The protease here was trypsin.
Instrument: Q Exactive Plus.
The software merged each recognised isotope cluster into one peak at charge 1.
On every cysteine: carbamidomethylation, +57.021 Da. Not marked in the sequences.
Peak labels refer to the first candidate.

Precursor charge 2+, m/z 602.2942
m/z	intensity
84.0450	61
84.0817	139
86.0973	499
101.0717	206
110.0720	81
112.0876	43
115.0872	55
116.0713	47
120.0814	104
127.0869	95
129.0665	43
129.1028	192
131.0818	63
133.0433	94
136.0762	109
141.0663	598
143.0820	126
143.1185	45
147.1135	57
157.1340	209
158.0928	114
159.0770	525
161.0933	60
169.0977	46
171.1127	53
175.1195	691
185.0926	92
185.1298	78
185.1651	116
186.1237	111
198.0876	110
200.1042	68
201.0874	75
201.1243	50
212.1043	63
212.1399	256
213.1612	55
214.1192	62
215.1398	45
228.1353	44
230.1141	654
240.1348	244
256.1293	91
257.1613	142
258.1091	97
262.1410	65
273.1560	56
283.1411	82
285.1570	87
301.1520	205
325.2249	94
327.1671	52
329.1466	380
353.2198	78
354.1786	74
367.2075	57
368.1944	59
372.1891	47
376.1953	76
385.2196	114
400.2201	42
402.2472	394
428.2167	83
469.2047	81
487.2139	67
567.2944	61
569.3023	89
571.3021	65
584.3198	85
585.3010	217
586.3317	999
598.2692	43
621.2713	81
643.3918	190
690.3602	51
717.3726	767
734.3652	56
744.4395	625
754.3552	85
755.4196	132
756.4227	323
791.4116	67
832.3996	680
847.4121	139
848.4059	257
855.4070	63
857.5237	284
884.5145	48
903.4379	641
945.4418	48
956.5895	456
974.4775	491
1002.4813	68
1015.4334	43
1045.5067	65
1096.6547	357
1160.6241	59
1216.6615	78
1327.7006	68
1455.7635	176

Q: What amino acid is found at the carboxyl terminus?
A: R, arginine.

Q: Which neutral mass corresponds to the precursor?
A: 1202.574 Da, where the mass equals 2 times (m/z − 1.00728).

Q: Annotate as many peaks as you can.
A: 175.12 y1, 376.20 y3, 586.33 y5, 717.37 y6, 832.40 y7, 903.44 y8, 974.48 y9, 1045.51 y10, 159.08 b2, 230.11 b3, 301.15 b4, 372.19 b5, 487.21 b6, 158.09 y1-NH3, 569.30 y5-NH3, 141.07 b2-H2O, 212.10 b3-H2O, 283.14 b4-H2O, 354.18 b5-H2O, 469.20 b6-H2O, 131.08 a2, 273.16 a4, 101.07 int. GA-CO, 115.09 int. AA-CO, 129.07 int. GA, 143.08 int. AA, 200.10 int. GAA, 201.12 int. LS, 214.12 int. AAA, 258.11 int. AAD, 329.15 int. AAAD, 86.10 immonium L/I, 112.09 immonium R-NH3

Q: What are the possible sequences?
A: TGAAADMPLSNR
Match confidence: confident
Also possible: nothing close